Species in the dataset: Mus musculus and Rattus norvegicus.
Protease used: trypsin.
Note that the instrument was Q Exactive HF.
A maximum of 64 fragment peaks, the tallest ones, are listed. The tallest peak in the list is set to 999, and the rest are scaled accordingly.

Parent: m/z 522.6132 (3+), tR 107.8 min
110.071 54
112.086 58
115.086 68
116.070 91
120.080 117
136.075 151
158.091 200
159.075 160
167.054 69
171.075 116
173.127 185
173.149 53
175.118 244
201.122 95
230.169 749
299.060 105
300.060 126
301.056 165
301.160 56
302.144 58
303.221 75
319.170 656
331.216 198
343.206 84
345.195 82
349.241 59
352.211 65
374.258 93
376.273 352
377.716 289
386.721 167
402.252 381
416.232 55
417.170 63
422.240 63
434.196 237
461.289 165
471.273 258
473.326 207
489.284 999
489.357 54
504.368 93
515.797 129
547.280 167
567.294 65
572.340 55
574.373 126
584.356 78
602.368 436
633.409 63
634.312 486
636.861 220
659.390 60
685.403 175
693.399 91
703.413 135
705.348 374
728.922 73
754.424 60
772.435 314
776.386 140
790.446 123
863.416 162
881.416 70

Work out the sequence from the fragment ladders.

Given a precursor m/z of 522.6132 and a charge of 3+, the neutral mass equals 1564.818 Da.

We read the y series from the C-terminus, starting from water plus a proton (19.018):
y1 175.118: +156.100 = R
y3 319.170: +144.052 = a gap (could be G + S, in either order)
y4 434.196: +115.026 = D
y5 547.280: +113.084 = L/I
y6 634.312: +87.032 = S
y7 705.348: +71.036 = A
y8 776.386: +71.038 = A
y9 863.416: +87.030 = S
Beyond the last y ion, up to the whole peptide (MH+): 702.41 = an open gap

Stepping through the b ions from the N-terminus, beginning from a proton (1.007):
b1 331.216: +330.209 = T with the terminal +229.16
b2 402.252: +71.036 = A
b3 489.284: +87.032 = S
b4 602.368: +113.084 = L/I
b5 703.413: +101.045 = T
b6 790.446: +87.033 = S

From these steps alone: [+229.1629]-TASLTSAASLD[144.052 Da]R. Any L could be I.

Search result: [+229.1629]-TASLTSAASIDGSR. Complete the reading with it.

GS weighs 144.053, for the gap of 144.052.
The peptide's calculated mass is 1564.826 Da.

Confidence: 0.99
Annotated peaks:
175.118: y1
319.170: y3
434.196: y4
547.280: y5
634.312: y6
705.348: y7
776.386: y8
863.416: y9
331.216: b1
402.252: b2
489.284: b3
602.368: b4
703.413: b5
790.446: b6
158.091: y1-NH3
301.160: y3-H2O
302.144: y3-NH3
417.170: y4-NH3
471.273: b3-H2O
584.356: b4-H2O
685.403: b5-H2O
772.435: b6-H2O
303.221: a1
374.258: a2
461.289: a3
574.373: a4
159.075: internal-AS
173.127: internal-SL-CO
201.122: internal-SL
112.086: Imm-R-NH3
230.169: whole tag